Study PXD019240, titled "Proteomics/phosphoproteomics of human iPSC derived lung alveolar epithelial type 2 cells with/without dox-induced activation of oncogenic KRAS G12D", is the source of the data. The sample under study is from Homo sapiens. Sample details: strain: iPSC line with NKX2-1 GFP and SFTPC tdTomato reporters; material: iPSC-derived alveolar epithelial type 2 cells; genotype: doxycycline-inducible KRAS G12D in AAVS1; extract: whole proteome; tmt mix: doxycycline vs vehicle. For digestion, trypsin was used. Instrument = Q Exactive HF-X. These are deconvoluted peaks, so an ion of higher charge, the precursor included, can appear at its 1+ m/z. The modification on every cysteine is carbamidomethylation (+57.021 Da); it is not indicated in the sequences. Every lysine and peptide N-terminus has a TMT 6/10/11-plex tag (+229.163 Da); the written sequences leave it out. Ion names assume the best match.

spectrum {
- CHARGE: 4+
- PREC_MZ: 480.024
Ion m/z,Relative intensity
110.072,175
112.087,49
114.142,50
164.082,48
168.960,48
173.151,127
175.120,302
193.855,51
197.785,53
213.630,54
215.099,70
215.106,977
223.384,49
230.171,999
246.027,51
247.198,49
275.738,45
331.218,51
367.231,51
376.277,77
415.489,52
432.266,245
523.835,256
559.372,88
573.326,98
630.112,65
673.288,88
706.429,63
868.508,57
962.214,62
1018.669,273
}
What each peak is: 175.120 -> y1 +R, 673.288 -> y5, 331.218 -> b1 +T, 432.266 -> b2 +T, 523.835 -> b6²⁺, 110.072 -> immonium H, 112.087 -> immonium R-NH3, 230.171 -> whole tag
Shortlist:
#1 TTLGSKVVNSCHR, 90%
Modified residues: only the fixed ones | Calculated monoisotopic mass: 1916.0668 Da | Bond coverage: 5 of 12 | Organism: Homo sapiens | Neutral mass: 1916.067 Da